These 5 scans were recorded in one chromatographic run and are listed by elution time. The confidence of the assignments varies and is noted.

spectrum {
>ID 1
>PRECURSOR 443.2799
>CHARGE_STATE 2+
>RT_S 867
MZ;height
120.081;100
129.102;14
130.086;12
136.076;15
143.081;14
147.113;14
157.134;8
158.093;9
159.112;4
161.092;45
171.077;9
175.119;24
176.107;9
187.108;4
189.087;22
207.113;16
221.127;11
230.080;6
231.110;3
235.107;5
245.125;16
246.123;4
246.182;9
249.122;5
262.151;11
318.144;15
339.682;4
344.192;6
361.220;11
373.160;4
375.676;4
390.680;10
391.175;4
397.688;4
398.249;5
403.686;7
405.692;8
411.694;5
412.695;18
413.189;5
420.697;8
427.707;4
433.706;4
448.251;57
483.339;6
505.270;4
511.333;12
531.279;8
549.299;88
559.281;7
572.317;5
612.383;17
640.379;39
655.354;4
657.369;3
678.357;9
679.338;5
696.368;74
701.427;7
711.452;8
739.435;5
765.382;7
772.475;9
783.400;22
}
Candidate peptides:
1. IARLEGVK: 55%
Peak identities: 129.102 = y1-18, 130.086 = y1-17, 147.113 = y1, 157.134 = a2, 246.182 = y2, 361.220 = b7-18^2, 612.383 = a6, 640.379 = b6, 701.427 = y6, 711.452 = a7, 739.435 = b7, 772.475 = y7

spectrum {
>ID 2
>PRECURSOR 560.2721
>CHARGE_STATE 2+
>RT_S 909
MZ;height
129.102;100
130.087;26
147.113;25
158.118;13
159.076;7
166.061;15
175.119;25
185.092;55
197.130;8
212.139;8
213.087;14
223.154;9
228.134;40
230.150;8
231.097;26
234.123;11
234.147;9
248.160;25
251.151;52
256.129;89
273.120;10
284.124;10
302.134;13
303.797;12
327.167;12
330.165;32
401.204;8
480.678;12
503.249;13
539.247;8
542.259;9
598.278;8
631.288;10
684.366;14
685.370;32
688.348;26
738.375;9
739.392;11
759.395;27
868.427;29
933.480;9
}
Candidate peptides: none found

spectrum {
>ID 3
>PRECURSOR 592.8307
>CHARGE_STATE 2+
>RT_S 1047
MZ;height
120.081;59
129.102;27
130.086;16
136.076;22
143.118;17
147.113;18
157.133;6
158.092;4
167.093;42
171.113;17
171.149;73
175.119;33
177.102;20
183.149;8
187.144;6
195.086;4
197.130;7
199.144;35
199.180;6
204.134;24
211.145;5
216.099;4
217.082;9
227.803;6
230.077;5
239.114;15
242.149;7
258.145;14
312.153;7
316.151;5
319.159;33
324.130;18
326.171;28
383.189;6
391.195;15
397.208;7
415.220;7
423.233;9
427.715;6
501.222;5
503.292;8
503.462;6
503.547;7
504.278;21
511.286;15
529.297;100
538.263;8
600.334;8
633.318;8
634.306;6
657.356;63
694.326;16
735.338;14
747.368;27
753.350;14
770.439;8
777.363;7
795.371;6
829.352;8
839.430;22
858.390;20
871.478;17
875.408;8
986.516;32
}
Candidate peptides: not identified
Seems to contain ions of: VVNTLGAPIDGK [z=2] - 147.113 = y1, 199.144 = b2, 204.134 = y2, 319.159 = y3, 529.297 = y5, 600.334 = y6, 657.356 = y7, 770.439 = y8

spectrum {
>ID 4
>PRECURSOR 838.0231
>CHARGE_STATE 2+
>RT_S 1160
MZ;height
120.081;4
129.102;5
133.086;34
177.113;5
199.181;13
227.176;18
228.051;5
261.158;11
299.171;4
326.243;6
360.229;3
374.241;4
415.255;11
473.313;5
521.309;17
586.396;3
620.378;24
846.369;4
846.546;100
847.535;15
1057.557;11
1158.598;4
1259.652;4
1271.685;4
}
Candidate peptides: no confident match

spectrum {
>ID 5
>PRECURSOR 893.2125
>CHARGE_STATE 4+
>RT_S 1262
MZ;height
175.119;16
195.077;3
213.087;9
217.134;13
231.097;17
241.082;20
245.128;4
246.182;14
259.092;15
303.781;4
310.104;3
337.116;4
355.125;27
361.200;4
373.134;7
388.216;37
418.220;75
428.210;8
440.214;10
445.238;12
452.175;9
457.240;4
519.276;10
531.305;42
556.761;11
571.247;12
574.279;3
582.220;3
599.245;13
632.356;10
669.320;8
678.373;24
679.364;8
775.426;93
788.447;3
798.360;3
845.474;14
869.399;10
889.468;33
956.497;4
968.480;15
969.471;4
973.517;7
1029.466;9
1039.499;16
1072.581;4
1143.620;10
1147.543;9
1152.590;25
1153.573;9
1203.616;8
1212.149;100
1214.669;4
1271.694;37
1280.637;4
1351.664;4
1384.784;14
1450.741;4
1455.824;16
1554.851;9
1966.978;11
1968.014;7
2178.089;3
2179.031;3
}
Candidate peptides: unidentified

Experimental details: Source species: Escherichia coli. Sample details: strain: JW0336 (Keio collection, lacI deletion); material: affinity-purified Pdu microcompartments; treatment: L-arabinose induction; dose: 0.4% L-arabinose; time: 1 h induction; medium: M9 minimal medium with 0.2% glucose; extract: SDS-PAGE gel band tryptic digest; method: nanoLC C18, solariX XR FT-ICR, HCD MS/MS. Proteolysis was carried out with trypsin. Fragmentation used: HCD.